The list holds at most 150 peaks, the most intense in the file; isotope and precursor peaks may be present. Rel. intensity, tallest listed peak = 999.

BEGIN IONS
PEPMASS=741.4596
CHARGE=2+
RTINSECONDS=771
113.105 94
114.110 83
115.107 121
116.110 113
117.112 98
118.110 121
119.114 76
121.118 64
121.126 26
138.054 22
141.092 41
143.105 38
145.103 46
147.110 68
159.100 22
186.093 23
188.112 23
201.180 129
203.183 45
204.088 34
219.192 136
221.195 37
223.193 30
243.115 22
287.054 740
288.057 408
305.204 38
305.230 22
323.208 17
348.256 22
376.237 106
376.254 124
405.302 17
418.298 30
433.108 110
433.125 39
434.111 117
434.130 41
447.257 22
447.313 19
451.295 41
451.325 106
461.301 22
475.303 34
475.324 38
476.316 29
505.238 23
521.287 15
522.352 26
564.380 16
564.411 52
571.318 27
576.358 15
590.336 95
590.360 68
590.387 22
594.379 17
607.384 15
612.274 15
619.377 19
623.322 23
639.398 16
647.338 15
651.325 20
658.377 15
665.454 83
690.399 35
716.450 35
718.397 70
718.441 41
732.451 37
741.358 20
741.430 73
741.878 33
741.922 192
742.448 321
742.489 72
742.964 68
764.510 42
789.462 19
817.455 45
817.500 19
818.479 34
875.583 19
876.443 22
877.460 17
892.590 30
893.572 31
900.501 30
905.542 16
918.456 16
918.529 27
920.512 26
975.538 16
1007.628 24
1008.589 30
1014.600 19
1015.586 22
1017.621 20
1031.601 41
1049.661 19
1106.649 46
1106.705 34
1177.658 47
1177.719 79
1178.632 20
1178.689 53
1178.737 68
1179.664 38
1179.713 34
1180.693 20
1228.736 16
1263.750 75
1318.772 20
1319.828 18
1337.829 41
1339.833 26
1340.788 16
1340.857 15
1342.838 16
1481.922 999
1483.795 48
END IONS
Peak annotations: 451.325 is y1, 564.411 is y2, 665.454 is y3, 764.510 is y4, 892.590 is y5, 1007.628 is y6, 1106.705 is y7, 376.254 is b1, 475.324 is b2, 590.336 is b3, 718.397 is b4, 918.529 is b6, 1031.601 is b7, 900.501 is b6-H2O, 1014.600 is b7-NH3, 348.256 is a1, 732.451 is precursor-H2O 2+, 1481.922 is precursor, 113.105 is reporter ion, 114.110 is reporter ion, 115.107 is reporter ion, 116.110 is reporter ion, 117.112 is reporter ion, 118.110 is reporter ion, 119.114 is reporter ion, 121.118 is reporter ion
Best hit: [iTRAQ8plex]-AVDQVTLK[iTRAQ8plex] [high]
PTMs: an iTRAQ 8-plex tag on the N-terminus and an iTRAQ 8-plex tag on K8; Calculated monoisotopic mass: 1480.9075 Da; Mass error: -1.9 ppm; Intensity explained: 35%; Cleavages seen: 7 of 7; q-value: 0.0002; From protein: Complex III subunit II (Ahy_B03g066122, A0A445A372); Position in protein: 464-471; Measured neutral mass: 1480.905 Da; Order not fixed by the main ion series: none

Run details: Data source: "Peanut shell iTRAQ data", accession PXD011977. The sample was sourced from Arachis hypogaea. Sample conditions: run type: fraction series; material: shell; extract: high-pH reversed-phase peptide fraction; itraq channels: mixed treatment conditions. The protease here was trypsin. Measurements were performed with TripleTOF 5600 as the instrument.